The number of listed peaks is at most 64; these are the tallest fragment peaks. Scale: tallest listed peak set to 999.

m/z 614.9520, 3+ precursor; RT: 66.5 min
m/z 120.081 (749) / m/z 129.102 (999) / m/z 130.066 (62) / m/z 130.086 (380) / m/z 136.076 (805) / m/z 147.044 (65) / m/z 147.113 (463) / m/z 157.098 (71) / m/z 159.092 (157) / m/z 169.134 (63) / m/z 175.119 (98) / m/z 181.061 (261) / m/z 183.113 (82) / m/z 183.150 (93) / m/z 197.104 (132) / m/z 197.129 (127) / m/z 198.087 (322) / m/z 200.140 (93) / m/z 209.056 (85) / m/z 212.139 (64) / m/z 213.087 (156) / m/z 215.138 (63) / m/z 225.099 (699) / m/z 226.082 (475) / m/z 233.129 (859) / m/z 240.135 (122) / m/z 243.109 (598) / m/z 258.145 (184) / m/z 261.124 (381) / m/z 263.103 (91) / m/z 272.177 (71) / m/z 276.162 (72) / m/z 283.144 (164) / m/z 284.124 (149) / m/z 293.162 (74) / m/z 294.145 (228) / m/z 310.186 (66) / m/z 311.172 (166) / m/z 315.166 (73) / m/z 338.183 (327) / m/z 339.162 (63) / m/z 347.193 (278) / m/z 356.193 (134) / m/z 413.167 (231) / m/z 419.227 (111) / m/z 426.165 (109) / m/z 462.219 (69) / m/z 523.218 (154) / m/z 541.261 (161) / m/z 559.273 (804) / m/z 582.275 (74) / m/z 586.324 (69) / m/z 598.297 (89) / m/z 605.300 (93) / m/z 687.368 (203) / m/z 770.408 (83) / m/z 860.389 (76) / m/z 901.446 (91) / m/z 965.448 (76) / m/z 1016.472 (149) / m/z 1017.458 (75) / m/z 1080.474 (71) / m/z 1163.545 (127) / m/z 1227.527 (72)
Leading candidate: QNIPYFDMM[+15.9949]KPDAEK
Match probability: 0.50
Alternative assignments: QNIPYFDM[+15.9949]MKPDAEK, probability 0.50
Protein match: Iron compound ABC transporter, periplasmic iron compound-binding protein, putative (TDE_2234, Q73KI4) | Position in protein: 89-103
Annotated peaks for the first candidate: y_1-18 = 129.10, int(PY-28) = 233.13, Y immonium = 136.08, y_5 = 559.27, F immonium = 120.08, b_2-18 = 225.10, b_2 = 243.11, b_2-17 = 226.08, y_1 = 147.11, int(PY) = 261.12, y_1-17 = 130.09, b_3-18 = 338.18, y_3 = 347.19, int(PDAE) = 413.17, y_6 = 687.37, y_2-18 = 258.15, y_5-18 = 541.26, int(PD) = 213.09, int(PYFD) = 523.22, int(PDA) = 284.12, y_9-64 = 1016.47, b_3 = 356.19, y_10-64 = 1163.55, int(YFD) = 426.17, int(FD) = 263.10, y_8-64 = 901.45, b_5-18 = 598.30, y_7-64 = 770.41, y_8 = 965.45, b_7-18 = 860.39, y_9 = 1080.47, y_4 = 462.22, y_2-17^2+ = 130.07

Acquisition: The sample analysed here came from Treponema denticola ATCC 35405. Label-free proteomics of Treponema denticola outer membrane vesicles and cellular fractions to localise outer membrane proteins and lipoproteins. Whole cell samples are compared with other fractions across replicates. Sample details: strain: ATCC 35405. Cleavage enzyme: trypsin. Instrument = Q Exactive; fragmentation = HCD.